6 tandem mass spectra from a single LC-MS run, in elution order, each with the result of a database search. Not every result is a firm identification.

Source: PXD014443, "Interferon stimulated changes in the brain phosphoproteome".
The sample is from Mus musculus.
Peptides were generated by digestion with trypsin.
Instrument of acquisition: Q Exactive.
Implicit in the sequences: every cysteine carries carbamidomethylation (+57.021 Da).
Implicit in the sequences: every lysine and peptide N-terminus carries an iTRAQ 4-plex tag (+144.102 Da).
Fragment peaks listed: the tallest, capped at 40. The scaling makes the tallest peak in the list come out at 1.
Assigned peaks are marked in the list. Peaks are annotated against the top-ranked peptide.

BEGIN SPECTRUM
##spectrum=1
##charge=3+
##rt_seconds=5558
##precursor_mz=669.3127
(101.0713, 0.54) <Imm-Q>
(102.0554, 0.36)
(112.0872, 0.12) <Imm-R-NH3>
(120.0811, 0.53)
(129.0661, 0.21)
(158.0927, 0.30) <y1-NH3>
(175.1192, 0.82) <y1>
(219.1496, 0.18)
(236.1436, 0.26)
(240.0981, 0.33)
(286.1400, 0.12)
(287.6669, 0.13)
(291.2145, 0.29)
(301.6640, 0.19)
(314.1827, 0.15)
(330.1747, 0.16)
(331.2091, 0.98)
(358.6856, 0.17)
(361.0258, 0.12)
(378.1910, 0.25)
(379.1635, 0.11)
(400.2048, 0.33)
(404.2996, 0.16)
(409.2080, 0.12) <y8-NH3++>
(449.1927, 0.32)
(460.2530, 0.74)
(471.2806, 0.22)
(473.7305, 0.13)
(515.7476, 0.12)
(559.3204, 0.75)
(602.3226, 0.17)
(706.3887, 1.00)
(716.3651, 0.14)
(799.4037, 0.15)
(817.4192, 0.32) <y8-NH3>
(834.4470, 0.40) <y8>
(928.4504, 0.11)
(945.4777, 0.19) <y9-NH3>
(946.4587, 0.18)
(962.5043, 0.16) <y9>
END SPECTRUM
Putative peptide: DT[Phospho]TTTNWQMVSATVAR (prob. 0.20) / SVLDEMM[Oxidation]VEQT[Phospho]DLVR with an M+1 precursor (prob. 0.10) / SVLDEM[Oxidation]MVEQT[Phospho]DLVR with an M+1 precursor (prob. 0.10)
Observed mass: 2004.916 Da

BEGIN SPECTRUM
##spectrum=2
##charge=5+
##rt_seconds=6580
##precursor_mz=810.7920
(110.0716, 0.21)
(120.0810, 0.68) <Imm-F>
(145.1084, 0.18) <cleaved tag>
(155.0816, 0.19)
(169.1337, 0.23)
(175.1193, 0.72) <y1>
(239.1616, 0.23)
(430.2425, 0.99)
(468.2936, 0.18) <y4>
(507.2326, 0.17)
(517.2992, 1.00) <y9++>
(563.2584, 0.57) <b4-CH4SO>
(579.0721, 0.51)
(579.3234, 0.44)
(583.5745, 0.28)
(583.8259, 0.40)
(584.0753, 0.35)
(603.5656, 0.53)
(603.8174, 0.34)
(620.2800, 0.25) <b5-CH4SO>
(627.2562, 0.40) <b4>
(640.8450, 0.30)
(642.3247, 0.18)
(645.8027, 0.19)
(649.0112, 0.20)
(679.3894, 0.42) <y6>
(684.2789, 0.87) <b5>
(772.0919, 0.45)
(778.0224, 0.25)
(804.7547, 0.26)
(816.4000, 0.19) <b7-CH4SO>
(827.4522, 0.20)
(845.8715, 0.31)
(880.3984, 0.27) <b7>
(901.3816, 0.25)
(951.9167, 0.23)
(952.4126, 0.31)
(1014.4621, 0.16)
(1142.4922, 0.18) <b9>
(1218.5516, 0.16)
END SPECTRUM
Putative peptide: GM[Oxidation]YDGPVFDLTTT[Phospho]PKGGTPAGSTRGS[Phospho]PTRPNPPVR with an M+1 precursor (prob. 0.15) / GM[Oxidation]YDGPVFDLTTTPKGGT[Phospho]PAGSTRGS[Phospho]PTRPNPPVR with an M+1 precursor (prob. 0.10)
Observed mass: 4048.924 Da (M+1 peak)

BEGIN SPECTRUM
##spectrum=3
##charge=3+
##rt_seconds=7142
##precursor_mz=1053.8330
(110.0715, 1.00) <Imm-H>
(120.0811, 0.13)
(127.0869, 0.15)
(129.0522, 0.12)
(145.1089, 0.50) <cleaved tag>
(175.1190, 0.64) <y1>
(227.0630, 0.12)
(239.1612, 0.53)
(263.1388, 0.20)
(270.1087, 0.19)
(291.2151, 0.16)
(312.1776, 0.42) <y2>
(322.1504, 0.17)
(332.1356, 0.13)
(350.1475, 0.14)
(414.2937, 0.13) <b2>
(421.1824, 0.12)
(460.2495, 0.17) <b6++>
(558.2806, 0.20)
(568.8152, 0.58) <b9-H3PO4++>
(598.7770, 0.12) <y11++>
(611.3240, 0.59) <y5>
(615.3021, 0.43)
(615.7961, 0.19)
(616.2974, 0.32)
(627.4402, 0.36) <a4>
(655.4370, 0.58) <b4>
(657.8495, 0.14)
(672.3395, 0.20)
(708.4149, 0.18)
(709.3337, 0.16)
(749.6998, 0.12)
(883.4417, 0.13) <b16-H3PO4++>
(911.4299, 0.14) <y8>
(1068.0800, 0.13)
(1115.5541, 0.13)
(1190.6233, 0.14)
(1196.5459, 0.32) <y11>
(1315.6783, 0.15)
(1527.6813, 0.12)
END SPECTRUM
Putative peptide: LRQIPS[Phospho]AEDLETDGGGVGPMANDGLEHR with an M+1 precursor (prob. 0.90)
Modified residues: phosphorylation on S6
Matched intensity: 54%
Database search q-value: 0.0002
Observed mass: 3158.477 Da (M+1 peak)
Residues the ladder does not order: L1-R2, Q3-I4, P5-S6, A7-V17, G18-M20, A21-D23, G24-E26

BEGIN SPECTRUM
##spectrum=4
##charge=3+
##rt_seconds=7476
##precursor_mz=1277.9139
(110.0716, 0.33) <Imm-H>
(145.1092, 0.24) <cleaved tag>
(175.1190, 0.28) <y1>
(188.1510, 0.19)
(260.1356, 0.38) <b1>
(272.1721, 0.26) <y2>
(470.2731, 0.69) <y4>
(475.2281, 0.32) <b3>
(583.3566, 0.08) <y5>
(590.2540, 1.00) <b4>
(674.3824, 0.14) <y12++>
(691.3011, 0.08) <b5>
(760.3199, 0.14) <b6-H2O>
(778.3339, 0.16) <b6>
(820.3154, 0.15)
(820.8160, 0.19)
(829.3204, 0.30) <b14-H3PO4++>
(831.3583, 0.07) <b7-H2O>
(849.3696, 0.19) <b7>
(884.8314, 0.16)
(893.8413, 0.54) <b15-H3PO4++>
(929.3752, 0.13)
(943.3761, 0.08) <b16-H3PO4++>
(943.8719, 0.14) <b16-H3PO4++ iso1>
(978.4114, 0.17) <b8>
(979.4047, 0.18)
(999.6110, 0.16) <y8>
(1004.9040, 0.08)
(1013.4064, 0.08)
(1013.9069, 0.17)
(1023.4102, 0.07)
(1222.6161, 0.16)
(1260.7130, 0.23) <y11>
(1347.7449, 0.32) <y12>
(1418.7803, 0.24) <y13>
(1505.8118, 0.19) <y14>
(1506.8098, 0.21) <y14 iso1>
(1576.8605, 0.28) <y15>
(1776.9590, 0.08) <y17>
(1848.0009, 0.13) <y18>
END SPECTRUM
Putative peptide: DSQDTSAEQS[Phospho]DHDDEVASLASASGGFGSKIPTPR with an M+1 precursor (prob. 0.99)
Modified residues: phosphorylation on S10
Matched intensity: 83%
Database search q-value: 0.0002
Species: Mus musculus
Observed mass: 3830.720 Da (M+1 peak)
Residues the ladder does not order: S2-Q3, Q9-V16, S18-L19, G24-F26, G27-K29, P31-T32

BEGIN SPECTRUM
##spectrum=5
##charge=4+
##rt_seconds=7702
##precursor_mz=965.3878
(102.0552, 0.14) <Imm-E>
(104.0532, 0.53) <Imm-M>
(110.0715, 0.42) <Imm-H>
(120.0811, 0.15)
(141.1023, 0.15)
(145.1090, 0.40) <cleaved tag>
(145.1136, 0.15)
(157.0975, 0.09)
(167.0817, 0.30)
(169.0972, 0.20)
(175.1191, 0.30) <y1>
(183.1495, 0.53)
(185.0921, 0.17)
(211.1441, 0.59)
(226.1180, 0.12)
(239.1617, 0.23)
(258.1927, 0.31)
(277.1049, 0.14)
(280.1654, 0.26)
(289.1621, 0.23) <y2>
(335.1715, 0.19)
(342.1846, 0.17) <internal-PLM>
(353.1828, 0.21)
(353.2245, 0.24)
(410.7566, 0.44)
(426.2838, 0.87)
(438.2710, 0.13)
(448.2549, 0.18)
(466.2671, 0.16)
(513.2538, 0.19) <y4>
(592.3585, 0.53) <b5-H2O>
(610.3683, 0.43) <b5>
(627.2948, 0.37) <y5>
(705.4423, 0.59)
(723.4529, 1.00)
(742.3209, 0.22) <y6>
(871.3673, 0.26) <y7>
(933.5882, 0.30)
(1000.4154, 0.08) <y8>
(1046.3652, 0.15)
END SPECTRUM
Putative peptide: PAPSLPLMMEGNGNGHEHCS[Phospho]DCENEEDNSHNR (prob. 0.80) / PAPS[Phospho]LPLMMEGNGNGHEHCSDCENEEDNSHNR (prob. 0.10)
Species: Mus musculus
Observed mass: 3857.522 Da

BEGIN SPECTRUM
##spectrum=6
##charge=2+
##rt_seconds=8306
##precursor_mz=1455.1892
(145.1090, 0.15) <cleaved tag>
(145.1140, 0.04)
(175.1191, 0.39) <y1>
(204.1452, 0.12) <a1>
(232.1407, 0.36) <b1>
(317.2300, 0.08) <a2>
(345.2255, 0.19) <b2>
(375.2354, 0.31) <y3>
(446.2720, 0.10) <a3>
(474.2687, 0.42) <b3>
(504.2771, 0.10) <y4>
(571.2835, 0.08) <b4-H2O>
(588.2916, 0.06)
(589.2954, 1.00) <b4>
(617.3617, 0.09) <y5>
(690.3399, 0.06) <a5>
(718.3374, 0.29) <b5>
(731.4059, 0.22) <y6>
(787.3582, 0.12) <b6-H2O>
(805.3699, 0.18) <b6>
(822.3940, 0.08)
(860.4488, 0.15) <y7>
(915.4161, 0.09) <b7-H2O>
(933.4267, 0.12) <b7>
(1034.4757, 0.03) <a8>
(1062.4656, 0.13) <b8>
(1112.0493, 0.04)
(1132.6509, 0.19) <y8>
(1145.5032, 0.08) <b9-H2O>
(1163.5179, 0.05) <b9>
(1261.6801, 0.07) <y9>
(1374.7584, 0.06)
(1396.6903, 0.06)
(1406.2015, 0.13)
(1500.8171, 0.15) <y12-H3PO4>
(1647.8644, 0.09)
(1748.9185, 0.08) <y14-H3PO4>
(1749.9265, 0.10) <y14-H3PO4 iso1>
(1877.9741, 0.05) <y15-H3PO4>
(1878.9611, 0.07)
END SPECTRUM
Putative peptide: SLEDESQETFGS[Phospho]LEKENLESLR with an M+1 precursor (prob. 0.99)
Modified residues: phosphorylation on S12
Matched intensity: 90%
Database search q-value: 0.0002
Species: Mus musculus
Observed mass: 2908.364 Da (M+1 peak)
Residues the ladder does not order: F10-L13, S20-L21